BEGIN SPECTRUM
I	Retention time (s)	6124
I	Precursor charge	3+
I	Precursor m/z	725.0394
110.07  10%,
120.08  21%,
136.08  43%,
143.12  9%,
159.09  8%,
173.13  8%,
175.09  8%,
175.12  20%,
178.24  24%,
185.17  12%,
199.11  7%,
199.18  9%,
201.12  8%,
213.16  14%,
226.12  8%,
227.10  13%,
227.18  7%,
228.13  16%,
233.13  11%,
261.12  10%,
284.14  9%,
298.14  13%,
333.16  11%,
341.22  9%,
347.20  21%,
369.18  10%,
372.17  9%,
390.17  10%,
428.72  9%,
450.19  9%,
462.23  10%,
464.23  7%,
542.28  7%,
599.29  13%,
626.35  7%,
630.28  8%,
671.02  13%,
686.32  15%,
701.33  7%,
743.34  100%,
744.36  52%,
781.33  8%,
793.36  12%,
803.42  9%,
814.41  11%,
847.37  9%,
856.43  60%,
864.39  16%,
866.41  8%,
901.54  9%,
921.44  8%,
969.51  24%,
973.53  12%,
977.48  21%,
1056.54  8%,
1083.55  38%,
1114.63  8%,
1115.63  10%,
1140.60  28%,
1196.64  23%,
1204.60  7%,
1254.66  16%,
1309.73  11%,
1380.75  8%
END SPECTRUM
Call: YPEAANFALLNLLGSHDTAR, probability 99%
PTMs: none; Molecular formula: C97H149N27O30; Calculated monoisotopic mass: 2172.0964 Da; Matched intensity: 65%; Cleavages seen: 14 of 19; Precursor neutral mass: 2172.096 Da; Stretches of unproven order: Y1-P2, A4-F7, T18-A19
Ions assigned:
175.12  y1
347.20  y3
462.23  y4
599.29  y5
686.32  y6
743.34  y7
372.17  y7(2+)
856.43  y8
428.72  y8(2+)
969.51  y9
1083.55  y10
542.28  y10(2+)
1196.64  y11
1309.73  y12
1380.75  y13
261.12  b2
390.17  b3
793.36  b7
864.39  b8
977.48  b9
1204.60  b11
847.37  b8-NH3
233.13  a2
199.11  internal PE-CO
199.18  internal LL-CO
227.10  internal PE
227.18  internal LL
228.13  internal LN
298.14  internal PEA
333.16  internal ANF
341.22  internal LLN
369.18  internal PEAA
110.07  imm H
120.08  imm F
136.08  imm Y

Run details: The analysed material came from Moorella thermoacetica ATCC 39073. Proteins extracted with 1% SDS and 8 M urea, sonicated, trypsin digested, C18 spin column cleanup; EASY-nano-LC 1200 coupled to Orbitrap Fusion Lumos, DDA, label-free. Sample conditions: strain: ATCC 39073. Digestion was done with trypsin. Instrument used: Orbitrap Fusion Lumos. Fragmentation used: HCD.